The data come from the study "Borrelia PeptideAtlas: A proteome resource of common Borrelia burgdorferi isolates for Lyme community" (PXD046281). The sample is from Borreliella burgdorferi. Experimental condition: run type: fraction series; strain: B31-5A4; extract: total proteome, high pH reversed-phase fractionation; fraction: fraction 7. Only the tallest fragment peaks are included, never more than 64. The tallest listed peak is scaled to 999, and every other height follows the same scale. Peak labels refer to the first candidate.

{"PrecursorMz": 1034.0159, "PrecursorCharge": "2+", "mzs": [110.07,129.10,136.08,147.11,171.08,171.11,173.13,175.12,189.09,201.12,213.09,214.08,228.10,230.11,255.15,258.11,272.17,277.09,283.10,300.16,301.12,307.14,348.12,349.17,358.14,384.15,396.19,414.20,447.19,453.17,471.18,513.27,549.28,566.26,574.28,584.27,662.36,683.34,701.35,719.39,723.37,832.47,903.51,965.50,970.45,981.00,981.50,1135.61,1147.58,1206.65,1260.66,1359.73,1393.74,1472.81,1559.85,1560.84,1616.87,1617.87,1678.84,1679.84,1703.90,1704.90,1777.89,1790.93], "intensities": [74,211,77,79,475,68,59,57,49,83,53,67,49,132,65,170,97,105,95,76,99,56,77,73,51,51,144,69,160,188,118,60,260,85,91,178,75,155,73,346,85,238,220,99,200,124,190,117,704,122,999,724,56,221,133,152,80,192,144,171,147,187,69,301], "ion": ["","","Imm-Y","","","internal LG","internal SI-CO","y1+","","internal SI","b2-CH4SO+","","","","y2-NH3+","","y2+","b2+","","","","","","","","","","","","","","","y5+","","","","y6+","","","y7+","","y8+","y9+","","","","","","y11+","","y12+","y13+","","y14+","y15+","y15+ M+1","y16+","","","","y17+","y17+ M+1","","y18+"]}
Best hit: [Acetyl]-SM[Oxidation]SSGSIVLDEALGIGGYPR
Match confidence: 90%
Also possible: n/a
PTMs: acetylation on the N-terminus and oxidation on M2 | Formula: C88H143N23O32S | Order taken from the database: S1-M2, D10-E11, G16-Y18